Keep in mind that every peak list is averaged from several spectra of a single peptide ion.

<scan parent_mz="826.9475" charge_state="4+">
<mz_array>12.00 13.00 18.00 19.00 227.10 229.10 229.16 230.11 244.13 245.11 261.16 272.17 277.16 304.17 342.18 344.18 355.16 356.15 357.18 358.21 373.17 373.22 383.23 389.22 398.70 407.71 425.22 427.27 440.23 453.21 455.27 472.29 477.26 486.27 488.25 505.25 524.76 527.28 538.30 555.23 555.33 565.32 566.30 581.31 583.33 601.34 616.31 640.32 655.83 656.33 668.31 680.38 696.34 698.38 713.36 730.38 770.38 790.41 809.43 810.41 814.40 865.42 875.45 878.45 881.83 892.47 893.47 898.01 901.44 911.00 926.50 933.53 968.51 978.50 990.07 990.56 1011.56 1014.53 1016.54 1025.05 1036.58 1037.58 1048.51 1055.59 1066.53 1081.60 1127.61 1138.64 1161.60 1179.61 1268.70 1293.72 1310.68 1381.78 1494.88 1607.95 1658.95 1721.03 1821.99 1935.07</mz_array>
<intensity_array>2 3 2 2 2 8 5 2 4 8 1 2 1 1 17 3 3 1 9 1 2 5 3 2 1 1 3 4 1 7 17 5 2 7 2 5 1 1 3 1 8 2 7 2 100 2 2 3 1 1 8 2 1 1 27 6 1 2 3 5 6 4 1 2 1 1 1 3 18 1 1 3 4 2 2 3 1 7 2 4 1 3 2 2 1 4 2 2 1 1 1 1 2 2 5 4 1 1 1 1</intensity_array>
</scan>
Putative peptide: PMIYYPLSTLM[Oxidation]LAGIRDILIISTPQDTPR
Reliability: firm, 99%
Runners-up: none
Modified residues: oxidation on M11
Share of listed intensity explained: 32%
Order not fixed by the main ion series: P1-M2, P6-L7, S8-T9, G14-L19, P28-R29
Identified fragments: [(229.10, "b2"), (272.17, "y2"), (342.18, "b3"), (357.18, "y6++"), (373.22, "y3"), (398.70, "y7-H2O++"), (407.71, "y7++"), (477.26, "a4"), (488.25, "y4"), (505.25, "b4"), (616.31, "y5"), (640.32, "a5"), (668.31, "b5"), (713.36, "y6"), (814.40, "y7"), (878.45, "b7"), (898.01, "y16++"), (901.44, "y8"), (933.53, "y17++"), (990.07, "y18++"), (990.56, "y18++ isotope"), (1014.53, "y9"), (1048.51, "b9-H2O"), (1066.53, "b9"), (1127.61, "y10"), (1161.60, "b10-H2O"), (1179.61, "b10")]

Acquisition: The sample was taken from Escherichia coli. Fragmentation was done with HCD.